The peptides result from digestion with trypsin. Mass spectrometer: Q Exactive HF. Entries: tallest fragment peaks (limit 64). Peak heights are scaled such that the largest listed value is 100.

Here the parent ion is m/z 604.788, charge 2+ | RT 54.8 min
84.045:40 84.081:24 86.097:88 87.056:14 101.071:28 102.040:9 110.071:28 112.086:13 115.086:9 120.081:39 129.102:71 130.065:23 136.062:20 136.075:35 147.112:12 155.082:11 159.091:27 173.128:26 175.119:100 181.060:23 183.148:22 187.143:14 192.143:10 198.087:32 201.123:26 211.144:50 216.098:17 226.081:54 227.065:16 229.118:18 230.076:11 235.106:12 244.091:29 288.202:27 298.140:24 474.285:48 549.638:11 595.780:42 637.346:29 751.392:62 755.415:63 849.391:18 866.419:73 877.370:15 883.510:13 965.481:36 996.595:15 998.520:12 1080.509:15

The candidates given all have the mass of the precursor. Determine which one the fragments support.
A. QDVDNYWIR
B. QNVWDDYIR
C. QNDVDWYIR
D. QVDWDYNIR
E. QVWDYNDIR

The answer is A, QDVDNYWIR. Ion matches (b and y): 9 for A, 3 for B, 4 for C, 4 for D and 3 for E.

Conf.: 0.99
Fragment matches:
* 84.045 = Q-17 immonium
* 86.097 = L/I immonium
* 87.056 = N immonium
* 101.071 = a1
* 112.086 = R-17 immonium
* 136.075 = Y immonium
* 159.091 = W immonium
* 175.119 = y1
* 216.098 = a2
* 226.081 = b2-18
* 227.065 = b2-17
* 230.076 = int DN
* 244.091 = b2
* 288.202 = y2
* 474.285 = y3
* 595.780 = precursor-18^2+
* 637.346 = y4
* 751.392 = y5
* 849.391 = y6-17
* 866.419 = y6
* 965.481 = y7
* 1080.509 = y8